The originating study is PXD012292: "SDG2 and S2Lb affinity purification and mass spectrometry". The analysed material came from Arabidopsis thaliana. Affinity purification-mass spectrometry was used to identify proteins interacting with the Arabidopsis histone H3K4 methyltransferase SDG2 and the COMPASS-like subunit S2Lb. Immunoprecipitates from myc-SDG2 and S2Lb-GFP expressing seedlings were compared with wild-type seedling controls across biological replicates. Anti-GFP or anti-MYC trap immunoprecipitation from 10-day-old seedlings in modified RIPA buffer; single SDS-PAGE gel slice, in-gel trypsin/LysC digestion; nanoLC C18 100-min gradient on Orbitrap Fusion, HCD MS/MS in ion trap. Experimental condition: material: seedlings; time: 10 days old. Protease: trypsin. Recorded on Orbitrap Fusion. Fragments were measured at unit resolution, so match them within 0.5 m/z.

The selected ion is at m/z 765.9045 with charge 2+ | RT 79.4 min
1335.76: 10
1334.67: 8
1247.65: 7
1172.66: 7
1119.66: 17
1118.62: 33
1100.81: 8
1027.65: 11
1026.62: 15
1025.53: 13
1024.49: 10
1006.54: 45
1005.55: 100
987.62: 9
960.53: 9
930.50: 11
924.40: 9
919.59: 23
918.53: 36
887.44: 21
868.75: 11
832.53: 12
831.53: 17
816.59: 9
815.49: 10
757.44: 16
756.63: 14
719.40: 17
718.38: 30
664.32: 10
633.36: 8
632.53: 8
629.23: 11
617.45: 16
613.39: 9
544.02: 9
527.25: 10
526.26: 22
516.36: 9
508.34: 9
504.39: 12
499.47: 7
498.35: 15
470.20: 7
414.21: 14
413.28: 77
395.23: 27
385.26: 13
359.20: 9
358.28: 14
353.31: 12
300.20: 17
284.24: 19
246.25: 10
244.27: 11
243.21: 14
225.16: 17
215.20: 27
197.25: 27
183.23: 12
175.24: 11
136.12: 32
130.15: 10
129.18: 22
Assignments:
| m/z | ion |
|---|---|
| 175.24 | y(1) +R |
| 246.25 | y(2) +A |
| 504.39 | y(4) +EE |
| 617.45 | y(5) +L |
| 718.38 | y(6) +T |
| 831.53 | y(7) +L |
| 918.53 | y(8) +S |
| 1005.55 | y(9) +S |
| 1118.62 | y(10) +I |
| 1247.65 | y(11) +E |
| 1334.67 | y(12) +S |
| 197.25 | b(2) +(+26.02)-IG |
| 284.24 | b(3) +S |
| 413.28 | b(4) +E |
| 526.26 | b(5) +I |
| 613.39 | b(6) +S |
| 358.28 | y(3)-NH3 |
| 1100.81 | y(10)-H2O |
| 395.23 | b(4)-H2O |
| 508.34 | b(5)-H2O |
| 385.26 | a(4) |
| 498.35 | a(5) |
| 414.21 | b(4) iso1 |
| 527.25 | b(5) iso1 |
| 719.40 | y(6) iso1 |
| 919.59 | y(8) iso1 |
| 1006.54 | y(9) iso1 |
| 1119.66 | y(10) iso1 |
Best hit: (+26.02)-IGSEISSLTLEEAR, 0.85
Theoretical neutral mass: 1529.7937 Da | Error: +0.5 ppm | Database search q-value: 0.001 | Measured neutral mass: 1529.794 Da | Residues the ladder does not order: I1-G2